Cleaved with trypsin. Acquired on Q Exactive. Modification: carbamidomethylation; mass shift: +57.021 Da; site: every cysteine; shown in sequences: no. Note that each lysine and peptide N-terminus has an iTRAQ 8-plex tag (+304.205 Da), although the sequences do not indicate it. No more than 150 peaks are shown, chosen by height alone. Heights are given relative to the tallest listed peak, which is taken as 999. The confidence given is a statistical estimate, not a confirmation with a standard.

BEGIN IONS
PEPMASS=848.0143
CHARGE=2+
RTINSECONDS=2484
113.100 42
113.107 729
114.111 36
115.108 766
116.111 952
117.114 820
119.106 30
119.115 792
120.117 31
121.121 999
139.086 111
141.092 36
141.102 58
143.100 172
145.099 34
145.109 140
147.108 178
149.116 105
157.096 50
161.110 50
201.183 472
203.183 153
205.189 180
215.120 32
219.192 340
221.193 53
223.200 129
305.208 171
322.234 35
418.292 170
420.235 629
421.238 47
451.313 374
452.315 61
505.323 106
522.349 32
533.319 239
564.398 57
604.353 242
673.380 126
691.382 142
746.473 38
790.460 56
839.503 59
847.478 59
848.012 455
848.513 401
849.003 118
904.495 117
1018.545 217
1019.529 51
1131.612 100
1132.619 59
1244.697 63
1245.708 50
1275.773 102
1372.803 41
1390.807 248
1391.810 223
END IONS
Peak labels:
ion	m/z
reporter ion	113.107
reporter ion	114.111
reporter ion	115.108
reporter ion	116.111
reporter ion	117.114
reporter ion	119.106
reporter ion	119.115
reporter ion	120.117
reporter ion	121.121
cleaved tag	305.208
b(1)	420.235
b(1) iso1	421.238
y(1)	451.313
y(1) iso1	452.315
a(2)	505.323
b(2)	533.319
y(2)	564.398
b(3)	604.353
b(4)-H2O	673.380
b(4)	691.382
b(5)	790.460
precursor-NH3^2	839.503
precursor^2	848.012
precursor^2 iso1	848.513
b(6)	904.495
b(7)	1018.545
b(8)	1131.612
b(8) iso1	1132.619
b(9)	1244.697
b(9) iso1	1245.708
y(9)	1275.773
Suggested sequence: DLASVNNLLK (confidence 99%)
Elemental formula: C61[13C]14H131N19[15N]2O22 | Monoisotopic mass: 1694.0188 Da | Explained intensity: 73% | Bonds covered: 9 of 9 | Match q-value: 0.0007